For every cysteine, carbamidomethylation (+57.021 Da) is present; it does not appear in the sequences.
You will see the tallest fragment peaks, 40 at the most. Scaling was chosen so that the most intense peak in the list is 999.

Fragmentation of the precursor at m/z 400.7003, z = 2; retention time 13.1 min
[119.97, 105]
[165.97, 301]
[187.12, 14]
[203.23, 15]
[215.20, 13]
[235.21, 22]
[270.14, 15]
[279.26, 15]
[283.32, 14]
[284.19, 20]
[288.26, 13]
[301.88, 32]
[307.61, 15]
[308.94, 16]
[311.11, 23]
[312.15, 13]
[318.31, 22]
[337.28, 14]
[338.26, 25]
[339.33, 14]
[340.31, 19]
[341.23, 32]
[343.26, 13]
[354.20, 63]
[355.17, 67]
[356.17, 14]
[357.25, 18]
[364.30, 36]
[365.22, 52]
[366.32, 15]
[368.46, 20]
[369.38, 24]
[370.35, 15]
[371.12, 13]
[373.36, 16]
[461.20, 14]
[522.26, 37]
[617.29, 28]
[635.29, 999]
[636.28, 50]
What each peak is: Imm-F 119.97 | y1 165.97 | b2 235.21 | b3 364.30 | b5 522.26 | b6-H2O 617.29 | b6 635.29 | b6 isotope 636.28
Putative peptide: HPETGLF, highly likely
Molecular formula: C37H53N9O11; Error: -0.5 ppm; Cleavages seen: 4 of 6; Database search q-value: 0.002; Cleavage: one end was not made by the enzyme

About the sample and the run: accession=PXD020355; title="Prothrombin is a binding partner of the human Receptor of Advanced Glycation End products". The biological source of the sample is Homo sapiens. Experimental condition: material: plasma; extract: pull-down eluate, SDS-PAGE gel band, trypsin and chymotrypsin in-gel digest; fraction: gel spot 18. Proteolytic enzyme: chymotrypsin. Fragment spectra were generated by CID and measured on LTQ Orbitrap. Fragment m/z values are accurate only to about 0.5.